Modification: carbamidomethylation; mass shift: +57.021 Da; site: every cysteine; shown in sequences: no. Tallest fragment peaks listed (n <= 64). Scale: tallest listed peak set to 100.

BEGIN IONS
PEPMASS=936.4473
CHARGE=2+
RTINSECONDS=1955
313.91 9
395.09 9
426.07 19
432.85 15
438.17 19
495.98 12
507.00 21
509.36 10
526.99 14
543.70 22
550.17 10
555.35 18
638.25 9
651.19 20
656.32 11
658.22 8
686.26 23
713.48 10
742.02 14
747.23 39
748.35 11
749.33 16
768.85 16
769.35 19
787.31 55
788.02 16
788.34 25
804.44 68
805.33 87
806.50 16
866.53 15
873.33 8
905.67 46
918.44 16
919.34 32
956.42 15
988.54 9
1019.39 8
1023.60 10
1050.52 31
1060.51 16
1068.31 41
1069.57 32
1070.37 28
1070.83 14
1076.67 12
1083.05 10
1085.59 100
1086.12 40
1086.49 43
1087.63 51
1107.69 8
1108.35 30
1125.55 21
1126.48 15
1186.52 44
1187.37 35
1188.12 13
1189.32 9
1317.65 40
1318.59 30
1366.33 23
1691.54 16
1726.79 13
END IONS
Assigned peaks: {"747.23": "y(6)", "804.44": "y(7) +G", "988.54": "y(9) +AL", "1085.59": "y(10) +P", "1186.52": "y(11) +T", "1317.65": "y(12) +M", "555.35": "b(4)", "686.26": "b(5) +M", "787.31": "b(6) +T", "1125.55": "b(10)", "438.17": "b(3)-H2O", "769.35": "b(6)-H2O", "1050.52": "b(9)-H2O", "658.22": "a(5)", "748.35": "y(6) iso1", "1126.48": "b(10) iso1", "1187.37": "y(11) iso1", "1318.59": "y(12) iso1"}
Candidate: EYYVMTPALGPPNEYK, 90%
Molecular formula: C87H126N18O26S
Theoretical neutral mass: 1870.8811 Da
Explained intensity: 39%
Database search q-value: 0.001
Protein match: PRIT domain-containing protein (A0AAU7BBB6)
Position in protein: 202-217
Observed mass: 1870.880 Da
Residues the ladder does not order: E1-V4, A8-L9, P11-K16

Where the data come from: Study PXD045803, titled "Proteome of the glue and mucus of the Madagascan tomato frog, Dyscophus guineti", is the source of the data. Sample organism: Dyscophus guineti. The sample: time: adult. Protein digestion was performed with trypsin. MS used: Q Exactive. The fragment scans are low resolution (about ±0.5 m/z).